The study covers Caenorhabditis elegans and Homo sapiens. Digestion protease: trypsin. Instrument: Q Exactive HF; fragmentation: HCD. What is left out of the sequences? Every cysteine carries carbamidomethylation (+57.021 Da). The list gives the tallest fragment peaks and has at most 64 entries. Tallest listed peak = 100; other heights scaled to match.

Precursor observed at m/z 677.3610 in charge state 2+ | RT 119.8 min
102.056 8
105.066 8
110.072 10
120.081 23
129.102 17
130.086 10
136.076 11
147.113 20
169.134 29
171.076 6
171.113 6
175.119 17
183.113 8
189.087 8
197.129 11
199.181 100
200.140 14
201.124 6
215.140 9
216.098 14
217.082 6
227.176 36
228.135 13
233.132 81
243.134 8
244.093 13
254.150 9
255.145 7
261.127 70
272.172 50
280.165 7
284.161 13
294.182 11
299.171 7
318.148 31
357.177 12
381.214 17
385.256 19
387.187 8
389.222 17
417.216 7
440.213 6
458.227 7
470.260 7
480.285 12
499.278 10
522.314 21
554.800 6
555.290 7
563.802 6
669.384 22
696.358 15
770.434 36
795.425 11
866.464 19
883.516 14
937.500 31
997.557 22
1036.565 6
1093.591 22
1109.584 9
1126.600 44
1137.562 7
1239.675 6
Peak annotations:
| m/z | ion |
|---|---|
| 147.113 | y1 +K |
| 294.182 | y2 +F |
| 381.214 | y3 +S |
| 480.285 | y4 +V |
| 696.358 | y6 +TD |
| 795.425 | y7 +V |
| 866.464 | y8 +A |
| 937.500 | y9 +A |
| 1036.565 | y10 +V |
| 1093.591 | y11 +G |
| 261.127 | b2 +M[Oxidation]L |
| 318.148 | b3 +G |
| 417.216 | b4 +V |
| 129.102 | y1-H2O |
| 130.086 | y1-NH3 |
| 197.129 | b2-CH4SO |
| 254.150 | b3-CH4SO |
| 233.132 | a2 |
| 389.222 | a4 |
| 228.135 | int(GVA) |
| 299.171 | int(GVAA) |
| 387.187 | int(AVTD) |
| 120.081 | imm(F) |
Match: M[Oxidation]LGVAAVTDVSFK
Confidence: firm, 99%
Competing matches: n/a
Elemental formula: C60H100N14O19S; Calculated mass: 1352.7010 Da; Explained intensity: 42%; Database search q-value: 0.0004; From protein: Large ribosomal subunit protein uL10 (rplp-0, Q93572); Protein's organism: Caenorhabditis elegans; Measured neutral mass: 1352.707 Da; Specificity: one end was not made by the enzyme; Order not fixed by the main ion series: M1-L2, T8-D9